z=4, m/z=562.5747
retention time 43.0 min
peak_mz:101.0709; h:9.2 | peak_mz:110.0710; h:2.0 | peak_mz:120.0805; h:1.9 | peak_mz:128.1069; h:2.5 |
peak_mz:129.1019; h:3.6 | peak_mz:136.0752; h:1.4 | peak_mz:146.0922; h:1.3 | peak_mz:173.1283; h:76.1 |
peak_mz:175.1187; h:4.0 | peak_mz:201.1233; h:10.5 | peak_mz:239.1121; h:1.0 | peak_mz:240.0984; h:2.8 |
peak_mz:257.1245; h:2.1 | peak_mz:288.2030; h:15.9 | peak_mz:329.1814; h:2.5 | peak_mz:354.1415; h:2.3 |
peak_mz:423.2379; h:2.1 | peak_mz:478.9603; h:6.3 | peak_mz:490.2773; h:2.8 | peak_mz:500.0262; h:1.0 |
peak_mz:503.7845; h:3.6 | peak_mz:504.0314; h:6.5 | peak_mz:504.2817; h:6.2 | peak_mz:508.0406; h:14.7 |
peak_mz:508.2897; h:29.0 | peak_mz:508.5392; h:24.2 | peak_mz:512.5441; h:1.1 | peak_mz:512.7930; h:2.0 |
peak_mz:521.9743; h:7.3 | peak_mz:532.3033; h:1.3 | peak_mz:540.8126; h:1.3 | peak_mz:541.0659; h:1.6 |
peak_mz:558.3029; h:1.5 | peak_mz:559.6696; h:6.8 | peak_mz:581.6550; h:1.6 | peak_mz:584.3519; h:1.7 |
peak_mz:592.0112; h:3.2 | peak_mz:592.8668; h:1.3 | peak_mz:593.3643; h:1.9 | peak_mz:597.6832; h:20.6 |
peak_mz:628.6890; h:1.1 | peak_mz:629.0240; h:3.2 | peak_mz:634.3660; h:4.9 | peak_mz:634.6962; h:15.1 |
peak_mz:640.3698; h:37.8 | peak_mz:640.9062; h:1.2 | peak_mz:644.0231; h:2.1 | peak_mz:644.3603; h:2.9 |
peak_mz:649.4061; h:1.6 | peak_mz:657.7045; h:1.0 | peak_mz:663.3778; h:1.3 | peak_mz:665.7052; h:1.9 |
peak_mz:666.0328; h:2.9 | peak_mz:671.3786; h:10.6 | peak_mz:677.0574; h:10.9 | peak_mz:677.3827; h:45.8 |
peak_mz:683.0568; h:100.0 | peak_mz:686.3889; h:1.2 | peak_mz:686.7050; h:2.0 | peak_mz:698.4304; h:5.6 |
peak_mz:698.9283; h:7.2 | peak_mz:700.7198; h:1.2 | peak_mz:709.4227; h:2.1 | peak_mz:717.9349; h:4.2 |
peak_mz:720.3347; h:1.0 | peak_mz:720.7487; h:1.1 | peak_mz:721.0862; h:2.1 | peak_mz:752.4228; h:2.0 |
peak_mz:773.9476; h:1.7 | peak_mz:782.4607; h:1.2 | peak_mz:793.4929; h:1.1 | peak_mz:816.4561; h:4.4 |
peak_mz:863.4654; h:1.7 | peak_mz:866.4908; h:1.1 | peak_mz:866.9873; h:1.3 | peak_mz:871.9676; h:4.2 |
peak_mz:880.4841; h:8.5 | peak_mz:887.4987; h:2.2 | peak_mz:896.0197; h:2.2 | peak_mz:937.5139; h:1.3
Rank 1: SIQQNLEHILSRIRAAELR - confident, 99%
Mods: none; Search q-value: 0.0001; From protein: Pyridoxal phosphate homeostasis protein (Amuc_1763, B2UMM5); Position in protein: 2-20; Precursor neutral mass: 2246.270 Da
Ion assignments: 101.0709 -> imm. Q; 110.0710 -> imm. H; 173.1283 -> a2; 175.1187 -> y1; 201.1233 -> b2; 257.1245 -> internal QQ; 288.2030 -> y2; 329.1814 -> b3; 478.9603 -> y12^3+; 512.5441 -> y17^4+; 512.7930 -> y17^4+ 13C; 521.9743 -> y13^3+; 540.8126 -> y18^4+; 541.0659 -> y18^4+ 13C; 559.6696 -> y14^3+; 584.3519 -> y10-NH3^2+; 592.8668 -> y10^2+; 593.3643 -> y10^2+ 13C; 597.6832 -> y15^3+; 640.3698 -> y16^3+; 649.4061 -> y11^2+; 683.0568 -> y17^3+; 709.4227 -> y12-NH3^2+; 717.9349 -> y12^2+; 720.7487 -> y18^3+; 721.0862 -> y18^3+ 13C; 773.9476 -> y13-NH3^2+; 782.4607 -> y13^2+; 896.0197 -> y15^2+

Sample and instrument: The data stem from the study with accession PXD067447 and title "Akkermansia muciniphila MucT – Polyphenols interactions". Taxonomy: Akkermansia muciniphila ATCC BAA-835. Digest: trypsin. Instrument used: Orbitrap Exploris 480. Fragmentation used: HCD.